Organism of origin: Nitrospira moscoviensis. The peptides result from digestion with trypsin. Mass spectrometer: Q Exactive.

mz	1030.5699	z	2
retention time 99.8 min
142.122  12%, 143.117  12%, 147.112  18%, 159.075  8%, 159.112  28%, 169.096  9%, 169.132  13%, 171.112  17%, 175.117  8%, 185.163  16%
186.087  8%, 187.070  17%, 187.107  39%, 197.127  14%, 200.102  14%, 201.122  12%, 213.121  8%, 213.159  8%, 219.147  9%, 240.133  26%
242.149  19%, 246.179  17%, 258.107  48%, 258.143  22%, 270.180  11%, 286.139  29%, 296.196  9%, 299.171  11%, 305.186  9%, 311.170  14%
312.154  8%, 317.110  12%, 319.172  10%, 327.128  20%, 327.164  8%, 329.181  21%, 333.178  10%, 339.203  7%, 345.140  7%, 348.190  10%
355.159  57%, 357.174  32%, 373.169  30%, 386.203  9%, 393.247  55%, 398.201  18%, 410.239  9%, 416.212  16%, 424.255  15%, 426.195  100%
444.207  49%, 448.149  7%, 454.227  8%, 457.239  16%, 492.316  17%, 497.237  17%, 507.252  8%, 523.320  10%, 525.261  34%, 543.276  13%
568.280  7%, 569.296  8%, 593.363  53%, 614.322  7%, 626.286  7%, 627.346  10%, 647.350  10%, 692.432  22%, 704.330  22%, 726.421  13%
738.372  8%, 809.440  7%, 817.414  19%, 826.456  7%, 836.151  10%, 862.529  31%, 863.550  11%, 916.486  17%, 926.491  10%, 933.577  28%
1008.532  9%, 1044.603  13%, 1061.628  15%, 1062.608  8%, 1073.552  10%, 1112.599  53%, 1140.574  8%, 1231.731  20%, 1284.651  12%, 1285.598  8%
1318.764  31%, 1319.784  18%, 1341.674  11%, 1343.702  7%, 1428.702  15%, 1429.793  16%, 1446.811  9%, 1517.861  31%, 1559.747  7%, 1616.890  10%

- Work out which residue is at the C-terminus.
  Lysine [K].

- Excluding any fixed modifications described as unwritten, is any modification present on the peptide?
  No modification to report.

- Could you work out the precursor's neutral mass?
  The calculation (m/z − 1.00728) × 2 returns 2059.125 Da.

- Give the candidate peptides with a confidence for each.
  SVADAVAQSGLQAGLVTVFVK [99%]

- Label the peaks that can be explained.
  b5-H2O: 426.195
b4-H2O: 355.159
y3: 393.247
y5: 593.363
b5: 444.207
internal-ADA: 258.107
b2: 187.107
b6-H2O: 525.261
internal-VADA: 357.174
y8: 862.529
y15: 1517.861
y13: 1318.764
b4: 373.169
internal-VAD: 286.139
y9: 933.577
a2: 159.112
b3-H2O: 240.133
b3: 258.143
y6: 692.432
y12: 1231.731
internal-LQ: 242.149
y1: 147.112
internal-VA: 171.112
y2: 246.179
internal-AD: 187.070
y4: 492.316
a5: 416.212
y14-NH3: 1429.793
internal-LV-CO: 185.163
y10: 1061.628
internal-AQ: 200.102
b6: 543.276
y10-NH3: 1044.603
internal-VA-CO: 143.117
internal-VT: 201.122
internal-VAQ: 299.171
internal-GLV: 270.180
internal-TVF: 348.190
y14: 1446.811
b2-H2O: 169.096
internal-VAQS: 386.203
internal-LV: 213.159
internal-AD-CO: 159.075

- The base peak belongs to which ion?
  Peak m/z 426.195 -> b5-H2O: the first 5 residues (SVADA), charge 1+ after loss of water.